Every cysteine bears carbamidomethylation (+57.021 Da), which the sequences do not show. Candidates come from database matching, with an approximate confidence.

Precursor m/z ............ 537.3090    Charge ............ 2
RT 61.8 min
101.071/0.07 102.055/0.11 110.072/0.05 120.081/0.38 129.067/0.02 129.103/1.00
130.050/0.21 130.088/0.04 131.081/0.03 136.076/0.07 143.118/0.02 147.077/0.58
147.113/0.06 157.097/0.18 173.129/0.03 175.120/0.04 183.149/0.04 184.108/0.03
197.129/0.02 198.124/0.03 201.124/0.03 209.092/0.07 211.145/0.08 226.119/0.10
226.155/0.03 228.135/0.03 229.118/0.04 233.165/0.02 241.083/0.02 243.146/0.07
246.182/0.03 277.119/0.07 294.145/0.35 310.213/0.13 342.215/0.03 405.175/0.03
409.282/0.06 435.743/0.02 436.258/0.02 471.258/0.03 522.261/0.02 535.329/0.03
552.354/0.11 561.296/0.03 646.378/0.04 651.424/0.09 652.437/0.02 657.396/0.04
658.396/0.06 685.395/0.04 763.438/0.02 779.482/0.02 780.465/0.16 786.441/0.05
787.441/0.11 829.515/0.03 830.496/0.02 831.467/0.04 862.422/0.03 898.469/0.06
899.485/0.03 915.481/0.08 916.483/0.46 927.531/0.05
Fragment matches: 147.08 -> y1, 294.15 -> y2, 522.26 -> y4, 831.47 -> y7, 243.15 -> b2, 552.35 -> b5, 651.42 -> b6, 780.47 -> b7, 927.53 -> b8, 129.07 -> y1-H2O, 130.05 -> y1-NH3, 277.12 -> y2-NH3, 405.18 -> y3-H2O, 226.12 -> b2-NH3, 436.26 -> b4-NH3, 535.33 -> b5-NH3, 763.44 -> b7-NH3, 310.21 -> internal-PLV, 409.28 -> internal-PLVV, 685.40 -> internal-PLVVEF, 101.07 -> imm Q, 102.06 -> imm E, 120.08 -> imm F
Top candidate: NKPLVVEFQ
Confidence: 90%
PTMs: none
Monoisotopic mass: 1072.5917 Da
Precursor neutral mass: 1072.603 Da
Specificity: one end was not made by the enzyme

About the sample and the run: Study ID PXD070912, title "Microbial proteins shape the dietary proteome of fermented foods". The proteins had been digested by trypsin. Instrument = Orbitrap Exploris 480; fragmentation = HCD.